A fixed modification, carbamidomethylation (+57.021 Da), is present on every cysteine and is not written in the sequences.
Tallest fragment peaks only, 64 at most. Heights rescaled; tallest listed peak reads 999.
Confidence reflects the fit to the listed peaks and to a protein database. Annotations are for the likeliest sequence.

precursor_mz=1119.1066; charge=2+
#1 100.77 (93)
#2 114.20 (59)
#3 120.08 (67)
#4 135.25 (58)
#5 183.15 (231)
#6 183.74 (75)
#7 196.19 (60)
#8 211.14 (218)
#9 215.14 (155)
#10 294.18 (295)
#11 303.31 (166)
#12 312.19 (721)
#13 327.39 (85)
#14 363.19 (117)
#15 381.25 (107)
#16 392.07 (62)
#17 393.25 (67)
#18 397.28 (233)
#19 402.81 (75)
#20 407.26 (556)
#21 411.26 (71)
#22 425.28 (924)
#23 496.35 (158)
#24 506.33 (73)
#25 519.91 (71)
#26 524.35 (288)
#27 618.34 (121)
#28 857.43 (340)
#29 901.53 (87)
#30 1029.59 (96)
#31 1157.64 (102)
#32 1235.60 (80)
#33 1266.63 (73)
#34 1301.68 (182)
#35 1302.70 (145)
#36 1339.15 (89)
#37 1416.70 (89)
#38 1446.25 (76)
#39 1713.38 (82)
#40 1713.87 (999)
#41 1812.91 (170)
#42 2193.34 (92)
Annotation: {"363.19": "y3 +SEK", "618.34": "y6 +AAL", "901.53": "y9 +AVI", "1029.59": "y11 +GA", "1157.64": "y13 +GA", "1301.68": "y15 +GS", "1713.87": "y19", "857.43": "y19++", "1812.91": "y20 +V", "211.14": "b2 +PI", "312.19": "b3 +T", "425.28": "b4 +I", "524.35": "b5 +V", "294.18": "b3-H2O", "407.26": "b4-H2O", "506.33": "b5-H2O", "183.15": "a2", "397.28": "a4", "496.35": "a5", "215.14": "internal-IT", "411.26": "internal-TIVP"}
Peptide matches:
1. PITIVPAEDGSGAGAAVIAALSEK: 90%
Precursor mass error: +1.6 ppm
Matched intensity: 78%
Bonds covered: 10 of 23
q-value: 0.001
Measured neutral mass: 2236.199 Da
Peptide ends: one end was not made by the enzyme
Residues the ladder does not order: P1-I2, P6-D9, G10-S11, G12-A13, G14-A15, A16-I18, A19-L21, S22-K24

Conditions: The digestion used trypsin. Fragmented using HCD.